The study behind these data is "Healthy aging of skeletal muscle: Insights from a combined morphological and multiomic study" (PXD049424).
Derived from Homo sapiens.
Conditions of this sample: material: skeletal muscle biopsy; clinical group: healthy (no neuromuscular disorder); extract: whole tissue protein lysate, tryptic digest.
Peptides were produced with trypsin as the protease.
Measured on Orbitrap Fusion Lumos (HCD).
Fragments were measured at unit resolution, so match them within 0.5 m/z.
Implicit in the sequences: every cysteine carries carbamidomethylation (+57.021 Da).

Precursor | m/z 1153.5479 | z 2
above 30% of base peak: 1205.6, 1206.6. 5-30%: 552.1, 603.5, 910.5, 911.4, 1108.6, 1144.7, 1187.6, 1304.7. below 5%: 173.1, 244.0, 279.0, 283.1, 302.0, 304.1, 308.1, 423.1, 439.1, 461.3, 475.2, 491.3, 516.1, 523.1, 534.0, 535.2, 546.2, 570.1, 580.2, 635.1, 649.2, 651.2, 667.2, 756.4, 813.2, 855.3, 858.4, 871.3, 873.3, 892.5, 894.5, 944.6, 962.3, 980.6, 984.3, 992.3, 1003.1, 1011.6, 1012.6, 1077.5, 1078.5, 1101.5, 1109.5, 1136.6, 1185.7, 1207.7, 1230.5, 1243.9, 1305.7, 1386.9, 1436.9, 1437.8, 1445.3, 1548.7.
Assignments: {"244.0": "y2 +PK", "475.2": "y5 +SGS", "546.2": "y6 +A", "756.4": "y8 +PI", "910.5": "y10 +PG", "1011.6": "y11 +T", "1108.6": "y12 +P", "1205.6": "y13 +P", "1304.7": "y14 +V", "1548.7": "y16 +DE", "173.1": "b2 +TA", "304.1": "b3 +M", "873.3": "b7", "1101.5": "b9 +EV", "892.5": "y10-H2O", "1187.6": "y13-H2O", "855.3": "b7-H2O", "984.3": "b8-H2O", "423.1": "a4", "1144.7": "prec-H2O++", "911.4": "y10 iso1", "1012.6": "y11 iso1", "1109.5": "y12 iso1", "1206.6": "y13 iso1", "1305.7": "y14 iso1"}
Potential peptides:
1) TAMFCFDEVPPTPGPIASGSPK (0.99)
Mods: only the fixed ones
Chemical formula: C103H156N24O32S2
Calculated mass: 2305.0759 Da
Error: +2.3 ppm
Taxon: Homo sapiens
Residues whose order the peaks leave open: T1-A2, F4-F6, P13-G14, P15-I16, S18-S20, P21-K22